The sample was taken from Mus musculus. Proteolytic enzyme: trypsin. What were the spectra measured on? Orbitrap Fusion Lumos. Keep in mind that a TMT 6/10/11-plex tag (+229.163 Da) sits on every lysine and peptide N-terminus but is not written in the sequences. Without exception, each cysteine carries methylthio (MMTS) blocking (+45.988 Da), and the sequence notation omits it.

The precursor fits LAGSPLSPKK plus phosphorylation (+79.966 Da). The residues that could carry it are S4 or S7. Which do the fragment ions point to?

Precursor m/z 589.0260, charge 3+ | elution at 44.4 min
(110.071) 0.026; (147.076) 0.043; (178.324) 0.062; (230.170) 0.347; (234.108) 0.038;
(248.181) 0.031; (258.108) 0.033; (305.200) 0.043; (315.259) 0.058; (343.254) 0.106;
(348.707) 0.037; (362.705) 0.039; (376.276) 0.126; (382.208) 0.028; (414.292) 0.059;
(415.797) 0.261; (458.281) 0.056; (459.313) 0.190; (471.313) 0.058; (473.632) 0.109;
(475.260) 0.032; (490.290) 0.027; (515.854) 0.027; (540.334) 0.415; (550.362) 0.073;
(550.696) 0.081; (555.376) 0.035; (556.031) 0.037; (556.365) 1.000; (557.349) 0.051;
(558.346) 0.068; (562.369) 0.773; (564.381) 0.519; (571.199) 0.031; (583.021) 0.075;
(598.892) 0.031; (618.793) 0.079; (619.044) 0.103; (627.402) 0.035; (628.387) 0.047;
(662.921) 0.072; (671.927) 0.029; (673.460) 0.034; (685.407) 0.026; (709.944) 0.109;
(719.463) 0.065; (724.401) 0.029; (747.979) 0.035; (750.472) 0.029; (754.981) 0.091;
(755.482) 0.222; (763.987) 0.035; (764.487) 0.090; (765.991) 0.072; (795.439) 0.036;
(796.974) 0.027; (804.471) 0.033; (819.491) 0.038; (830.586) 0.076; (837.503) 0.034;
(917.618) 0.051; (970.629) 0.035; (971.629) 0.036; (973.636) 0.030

When tested against y4^2 at 459.313, y6^2 at 564.381 and y4 at 917.618, the placement at S4 holds and the placement at S7 does not. S4 is the site: LAGS(ph)PLSPKK.

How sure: 99%
What each peak is: 230.170 (whole tag); 315.259 (a1); 343.254 (b1); 376.276 (y1); 414.292 (b2); 415.797 (y3^2); 459.313 (y4^2); 471.313 (b3); 515.854 (y5^2); 540.334 (b4-H3PO4); 555.376 (y6-H2O^2); 556.365 (parent-H3PO4^3); 564.381 (y6^2); 583.021 (parent-H2O^3); 598.892 (y7-H3PO4^2); 627.402 (y8-H3PO4^2); 662.921 (y9-H3PO4^2); 750.472 (b6-H3PO4); 830.586 (y3); 837.503 (b7-H3PO4); 917.618 (y4)